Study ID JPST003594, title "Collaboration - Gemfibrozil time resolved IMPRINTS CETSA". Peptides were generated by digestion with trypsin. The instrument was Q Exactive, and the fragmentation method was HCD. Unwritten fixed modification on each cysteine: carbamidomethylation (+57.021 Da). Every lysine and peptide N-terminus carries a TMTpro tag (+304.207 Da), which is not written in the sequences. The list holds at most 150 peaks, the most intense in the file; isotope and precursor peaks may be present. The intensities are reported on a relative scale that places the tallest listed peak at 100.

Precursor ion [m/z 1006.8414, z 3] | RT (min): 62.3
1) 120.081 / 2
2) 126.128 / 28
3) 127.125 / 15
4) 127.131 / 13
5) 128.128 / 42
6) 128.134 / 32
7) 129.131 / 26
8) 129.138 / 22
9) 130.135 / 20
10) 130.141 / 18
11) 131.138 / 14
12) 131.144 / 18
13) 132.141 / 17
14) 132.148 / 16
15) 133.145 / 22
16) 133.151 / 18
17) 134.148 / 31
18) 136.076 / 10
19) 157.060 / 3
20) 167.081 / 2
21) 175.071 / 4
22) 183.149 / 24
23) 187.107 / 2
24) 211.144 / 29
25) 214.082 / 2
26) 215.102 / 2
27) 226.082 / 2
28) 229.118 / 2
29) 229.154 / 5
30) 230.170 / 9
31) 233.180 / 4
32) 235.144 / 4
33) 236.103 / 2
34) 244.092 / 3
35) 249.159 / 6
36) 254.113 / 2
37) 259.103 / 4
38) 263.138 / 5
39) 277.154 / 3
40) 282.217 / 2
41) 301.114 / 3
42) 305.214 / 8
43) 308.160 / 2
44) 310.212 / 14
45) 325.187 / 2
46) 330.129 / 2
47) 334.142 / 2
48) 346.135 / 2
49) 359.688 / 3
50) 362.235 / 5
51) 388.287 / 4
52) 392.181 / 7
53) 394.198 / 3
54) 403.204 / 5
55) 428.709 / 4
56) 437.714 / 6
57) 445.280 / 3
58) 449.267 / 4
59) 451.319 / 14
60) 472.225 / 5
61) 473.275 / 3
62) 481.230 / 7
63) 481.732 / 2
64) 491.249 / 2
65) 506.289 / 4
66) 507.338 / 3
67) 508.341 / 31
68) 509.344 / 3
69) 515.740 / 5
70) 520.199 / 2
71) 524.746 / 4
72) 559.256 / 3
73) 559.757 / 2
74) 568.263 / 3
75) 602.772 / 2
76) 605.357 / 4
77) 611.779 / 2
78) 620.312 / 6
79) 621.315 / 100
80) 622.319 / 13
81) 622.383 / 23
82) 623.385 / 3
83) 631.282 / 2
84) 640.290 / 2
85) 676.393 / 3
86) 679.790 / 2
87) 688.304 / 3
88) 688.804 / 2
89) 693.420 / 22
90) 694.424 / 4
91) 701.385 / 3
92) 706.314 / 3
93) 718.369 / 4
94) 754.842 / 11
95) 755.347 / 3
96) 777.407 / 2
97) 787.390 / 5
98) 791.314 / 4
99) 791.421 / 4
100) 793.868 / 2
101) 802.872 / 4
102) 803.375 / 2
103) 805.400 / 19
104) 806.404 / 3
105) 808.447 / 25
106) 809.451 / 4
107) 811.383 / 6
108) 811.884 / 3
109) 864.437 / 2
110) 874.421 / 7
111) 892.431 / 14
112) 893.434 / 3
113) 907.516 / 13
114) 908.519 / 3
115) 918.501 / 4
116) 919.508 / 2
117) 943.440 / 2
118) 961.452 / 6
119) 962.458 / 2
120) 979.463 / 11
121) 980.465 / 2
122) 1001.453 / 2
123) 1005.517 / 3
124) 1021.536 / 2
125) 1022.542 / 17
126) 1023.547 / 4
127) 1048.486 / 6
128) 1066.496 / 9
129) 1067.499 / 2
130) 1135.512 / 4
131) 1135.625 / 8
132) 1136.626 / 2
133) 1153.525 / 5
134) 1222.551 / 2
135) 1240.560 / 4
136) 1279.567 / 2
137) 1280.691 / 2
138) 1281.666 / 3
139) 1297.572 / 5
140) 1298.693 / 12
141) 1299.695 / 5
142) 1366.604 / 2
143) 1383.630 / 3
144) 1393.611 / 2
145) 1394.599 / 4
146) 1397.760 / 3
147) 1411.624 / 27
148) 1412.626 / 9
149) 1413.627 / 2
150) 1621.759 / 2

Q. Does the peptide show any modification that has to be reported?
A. No, nothing to report.

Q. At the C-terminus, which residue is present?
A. K, lysine.

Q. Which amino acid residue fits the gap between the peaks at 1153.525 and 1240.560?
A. Gap: 87.035 | Match: serine (S) | Residue mass: 87.032

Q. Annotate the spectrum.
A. 451.319 -> y1; 508.341 -> y2; 622.383 -> y3; 693.420 -> y4; 808.447 -> y5; 907.516 -> y6; 1022.542 -> y7; 1135.625 -> y8; 1298.693 -> y9; 1397.760 -> y10; 362.235 -> b1; 449.267 -> b2; 506.289 -> b3; 621.315 -> b4; 718.369 -> b5; 805.400 -> b6; 892.431 -> b7; 979.463 -> b8; 1066.496 -> b9; 1153.525 -> b10; 1240.560 -> b11; 1297.572 -> b12; 1411.624 -> b13; 1621.759 -> b15; 605.357 -> y3-NH3; 676.393 -> y4-NH3; 791.421 -> y5-NH3; 1281.666 -> y9-NH3; 787.390 -> b6-H2O; 874.421 -> b7-H2O; 961.452 -> b8-H2O; 1048.486 -> b9-H2O; 1135.512 -> b10-H2O; 1222.551 -> b11-H2O; 1279.567 -> b12-H2O; 1393.611 -> b13-H2O; 1394.599 -> b13-NH3; 777.407 -> a6; 864.437 -> a7; 1383.630 -> a13; 157.060 -> SS-H2O internal; 175.071 -> SS internal; 183.149 -> PL-CO internal; 187.107 -> DV-CO internal; 211.144 -> PL internal; 215.102 -> DV internal; 229.118 -> LD internal; 235.144 -> VY-CO internal; 249.159 -> YL-CO internal; 259.103 -> SGN internal; 263.138 -> VY internal; 277.154 -> YL internal; 301.114 -> DAN internal; 310.212 -> PLV internal; 325.187 -> NPL internal; 330.129 -> DVD internal; 346.135 -> SSGN internal; 392.181 -> YLD internal; 473.275 -> PLVY internal; 491.249 -> VYLD internal; 701.385 -> PLVYLD internal; 136.076 -> immonium Y; 305.214 -> tag ion; 126.128 -> tag reporter; 127.125 -> tag reporter; 127.131 -> tag reporter; 128.128 -> tag reporter; 128.134 -> tag reporter; 129.131 -> tag reporter; 129.138 -> tag reporter; 130.135 -> tag reporter; 130.141 -> tag reporter; 131.138 -> tag reporter; 131.144 -> tag reporter; 132.141 -> tag reporter; 132.148 -> tag reporter; 133.145 -> tag reporter; 133.151 -> tag reporter; 134.148 -> tag reporter; 509.344 -> y2 iso1; 622.319 -> b4 iso1; 623.385 -> y3 iso1; 694.424 -> y4 iso1; 806.404 -> b6 iso1; 809.451 -> y5 iso1; 893.434 -> b7 iso1; 908.519 -> y6 iso1; 962.458 -> b8-H2O iso1; 980.465 -> b8 iso1; 1023.547 -> y7 iso1; 1067.499 -> b9 iso1; 1136.626 -> y8 iso1; 1299.695 -> y9 iso1; 1412.626 -> b13 iso1; 1413.627 -> b13 iso2

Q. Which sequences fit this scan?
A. GSGDPSSSSSSGNPLVYLDVDANGK
Confidence in the match: 99%

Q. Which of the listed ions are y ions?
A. y1, y2, y3, y4, y5, y6, y7, y8, y9 and y10.

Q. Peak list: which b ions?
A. b1, b2, b3, b4, b5, b6, b7, b8, b9, b10, b11, b12, b13 and b15.

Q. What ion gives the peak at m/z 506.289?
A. That peak, m/z 506.289, is b3: the first 3 residues (GSG), charge 1+.

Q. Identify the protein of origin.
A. Peptidyl-prolyl cis-trans isomerase F, mitochondrial (PPIF, P30405), residues 33 to 57.